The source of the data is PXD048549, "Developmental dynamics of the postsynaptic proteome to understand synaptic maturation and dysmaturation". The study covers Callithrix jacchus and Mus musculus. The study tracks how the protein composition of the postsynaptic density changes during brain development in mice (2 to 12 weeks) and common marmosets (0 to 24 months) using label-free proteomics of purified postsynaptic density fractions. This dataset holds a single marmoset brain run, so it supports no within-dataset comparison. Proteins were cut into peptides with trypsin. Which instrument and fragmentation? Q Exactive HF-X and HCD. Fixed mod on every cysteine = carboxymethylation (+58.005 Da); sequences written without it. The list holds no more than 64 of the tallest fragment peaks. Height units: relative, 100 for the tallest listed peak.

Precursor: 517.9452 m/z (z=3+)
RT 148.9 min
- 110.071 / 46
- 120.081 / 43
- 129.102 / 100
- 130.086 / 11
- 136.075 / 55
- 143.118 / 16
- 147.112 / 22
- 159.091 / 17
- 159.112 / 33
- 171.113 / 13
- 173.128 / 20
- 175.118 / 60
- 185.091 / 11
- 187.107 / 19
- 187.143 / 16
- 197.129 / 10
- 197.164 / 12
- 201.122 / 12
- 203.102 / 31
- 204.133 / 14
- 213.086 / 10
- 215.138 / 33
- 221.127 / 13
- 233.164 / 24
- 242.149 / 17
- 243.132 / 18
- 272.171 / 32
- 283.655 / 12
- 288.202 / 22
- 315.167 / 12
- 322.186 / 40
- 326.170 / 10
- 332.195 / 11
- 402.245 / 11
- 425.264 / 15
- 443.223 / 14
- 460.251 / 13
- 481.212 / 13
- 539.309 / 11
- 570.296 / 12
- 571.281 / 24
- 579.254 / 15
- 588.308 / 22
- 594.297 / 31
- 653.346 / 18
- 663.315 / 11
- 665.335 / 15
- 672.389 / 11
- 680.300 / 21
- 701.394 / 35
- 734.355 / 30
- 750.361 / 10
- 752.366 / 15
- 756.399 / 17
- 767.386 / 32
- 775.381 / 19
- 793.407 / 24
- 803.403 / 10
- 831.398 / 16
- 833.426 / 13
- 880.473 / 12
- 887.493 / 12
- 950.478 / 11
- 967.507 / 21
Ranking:
1. AAHSNLASVLQQQGK, probability 99%
Formula: C65H110N22O22 | Theoretical neutral mass: 1550.8165 Da | Error: -1.8 ppm | Share of listed intensity explained: 35% | Termini: one end was not made by the enzyme | Residues whose order the peaks leave open: A1-N5
Identified fragments: {"110.071": "immonium H", "129.102": "y1-H2O", "130.086": "y1-NH3", "147.112": "y1", "187.107": "y2-NH3", "204.133": "y2", "315.167": "y3-NH3", "332.195": "y3", "443.223": "y4-NH3", "460.251": "y4", "481.212": "b5", "571.281": "y5-NH3", "588.308": "y5", "594.297": "b6", "665.335": "b7", "701.394": "y6", "734.355": "b8-H2O", "752.366": "b8", "833.426": "b9-H2O", "887.493": "y8"}